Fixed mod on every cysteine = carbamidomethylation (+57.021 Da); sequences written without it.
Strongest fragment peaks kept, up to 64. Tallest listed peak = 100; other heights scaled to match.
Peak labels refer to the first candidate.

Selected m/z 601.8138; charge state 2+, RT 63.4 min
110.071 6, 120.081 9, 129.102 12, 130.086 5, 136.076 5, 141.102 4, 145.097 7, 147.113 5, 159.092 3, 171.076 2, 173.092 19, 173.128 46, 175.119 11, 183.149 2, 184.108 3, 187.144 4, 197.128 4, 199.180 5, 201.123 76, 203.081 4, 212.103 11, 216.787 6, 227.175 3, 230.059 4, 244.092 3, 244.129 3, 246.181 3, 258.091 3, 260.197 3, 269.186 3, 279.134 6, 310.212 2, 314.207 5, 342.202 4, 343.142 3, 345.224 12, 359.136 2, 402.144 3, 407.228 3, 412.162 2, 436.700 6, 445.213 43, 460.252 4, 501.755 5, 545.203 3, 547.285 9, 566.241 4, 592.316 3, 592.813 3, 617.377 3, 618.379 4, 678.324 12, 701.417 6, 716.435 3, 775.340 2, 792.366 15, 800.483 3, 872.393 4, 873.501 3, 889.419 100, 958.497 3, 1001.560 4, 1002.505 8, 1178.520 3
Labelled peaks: {"y1": 175.119, "y3": 345.224, "y4": 460.252, "y5": 547.285, "y6": 678.324, "y7": 792.366, "y8": 889.419, "y8 2+": 445.213, "y9": 1002.505, "y9 2+": 501.755, "b2": 201.123, "b3": 314.207, "y7-NH3": 775.340, "y8-NH3": 872.393, "y8-NH3 2+": 436.700, "a2": 173.128, "parent-H2O 2+": 592.813, "int. PN-CO": 184.108, "int. PN": 212.103, "int. VIP": 310.212, "int. PNM": 343.142, "int. PNMSD": 545.203}
Interpretation: TVIPNMSDVAR
Confidence: high
Calculated monoisotopic mass: 1201.6125 Da | Precursor error: +0.4 ppm | Protein match: Translation initiation factor 5 (EIF-5) (A0A0F7SYM7) | Location: 35-45 | Species: Phaffia rhodozyma | Observed mass: 1201.613 Da

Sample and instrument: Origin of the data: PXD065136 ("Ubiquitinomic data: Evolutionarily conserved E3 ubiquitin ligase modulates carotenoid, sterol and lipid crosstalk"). Sample source (organism): Phaffia rhodozyma. Conditions of this sample: strain: CBS 6938; material: cells; time: 12 h culture; extract: K-ε-GG ubiquitin remnant peptide enrichment. Proteins were digested with trypsin. The measurements used Q Exactive HF-X as the mass spectrometer and HCD for fragmentation.